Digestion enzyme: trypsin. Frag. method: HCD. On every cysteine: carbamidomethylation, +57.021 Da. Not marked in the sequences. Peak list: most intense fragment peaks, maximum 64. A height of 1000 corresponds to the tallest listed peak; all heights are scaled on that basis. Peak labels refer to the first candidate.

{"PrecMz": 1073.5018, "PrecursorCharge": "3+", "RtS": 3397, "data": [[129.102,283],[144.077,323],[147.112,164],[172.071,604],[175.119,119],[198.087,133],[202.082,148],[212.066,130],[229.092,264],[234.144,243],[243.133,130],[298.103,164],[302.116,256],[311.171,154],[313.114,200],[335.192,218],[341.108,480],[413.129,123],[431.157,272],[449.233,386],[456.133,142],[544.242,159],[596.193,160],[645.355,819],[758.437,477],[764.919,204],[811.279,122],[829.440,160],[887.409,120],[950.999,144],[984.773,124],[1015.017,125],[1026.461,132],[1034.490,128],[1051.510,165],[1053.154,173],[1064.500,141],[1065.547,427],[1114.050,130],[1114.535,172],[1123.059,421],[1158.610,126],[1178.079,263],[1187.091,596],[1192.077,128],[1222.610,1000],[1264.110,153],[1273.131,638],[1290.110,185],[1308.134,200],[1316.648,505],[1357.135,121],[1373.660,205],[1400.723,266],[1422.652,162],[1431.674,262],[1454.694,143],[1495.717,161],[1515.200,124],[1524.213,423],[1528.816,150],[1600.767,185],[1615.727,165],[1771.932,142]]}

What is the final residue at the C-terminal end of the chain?
Lysine, symbol K.

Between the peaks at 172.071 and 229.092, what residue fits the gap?
The gap amounts to 57.021; the matching residue is glycine (G) at residue mass 57.021.

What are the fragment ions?
147.112,y1
234.144,y2
335.192,y3
449.233,y4
645.355,y6
758.437,y7
1158.610,y10
1400.723,y12
1528.816,y13
764.919,y13++
829.440,y14++
1015.017,y17++
1065.547,y18++
1123.059,y19++
1187.091,y20++
1222.610,y21++
1273.131,y22++
1316.648,y23++
1373.660,y24++
1524.213,y27++
172.071,b1
229.092,b2
129.102,y1-H2O
1114.050,y19-H2O++
1178.079,y20-H2O++
1308.134,y23-NH3++
1515.200,y27-H2O++
212.066,b2-NH3
341.108,b3-NH3
456.133,b4-NH3
144.077,a1
202.082,NS internal
243.133,EL internal
311.171,PVN internal

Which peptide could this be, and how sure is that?
[Carbamyl]-QGEDNSTAQDTEELEKEIREDLPVNTSK - 0.99

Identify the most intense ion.
The ion observed at m/z 1222.610 is y21++. It represents the last 21 residues (AQDTEELEKEIREDLPVNTSK), charge 2+.